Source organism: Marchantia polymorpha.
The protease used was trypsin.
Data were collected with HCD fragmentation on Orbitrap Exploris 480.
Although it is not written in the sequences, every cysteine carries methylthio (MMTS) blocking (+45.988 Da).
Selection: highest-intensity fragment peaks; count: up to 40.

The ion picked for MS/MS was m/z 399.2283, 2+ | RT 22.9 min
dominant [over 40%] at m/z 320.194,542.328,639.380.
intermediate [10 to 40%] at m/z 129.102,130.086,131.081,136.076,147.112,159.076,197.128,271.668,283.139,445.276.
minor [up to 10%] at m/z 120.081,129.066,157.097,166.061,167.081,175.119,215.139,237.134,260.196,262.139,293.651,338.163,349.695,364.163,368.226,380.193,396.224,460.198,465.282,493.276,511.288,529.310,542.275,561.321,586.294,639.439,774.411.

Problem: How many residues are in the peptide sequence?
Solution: Its length is 8 residues.

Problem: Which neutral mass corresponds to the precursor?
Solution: 796.442 Da. Working: subtract the proton mass 1.00728 from the m/z, then multiply by 2.

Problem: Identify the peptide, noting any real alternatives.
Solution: ASPPGQLK
P(correct): 98%

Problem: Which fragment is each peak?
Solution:
129.10  y(1)-H2O
130.09  y(1)-NH3
131.08  a(2)
147.11  y(1)
159.08  b(2)
260.20  y(2)
271.67  y(5)++
283.14  int PGQ
320.19  y(6)++
380.19  int PPGQ
396.22  int PGQL
445.28  y(4)
493.28  int PPGQL
542.33  y(5)
639.38  y(6)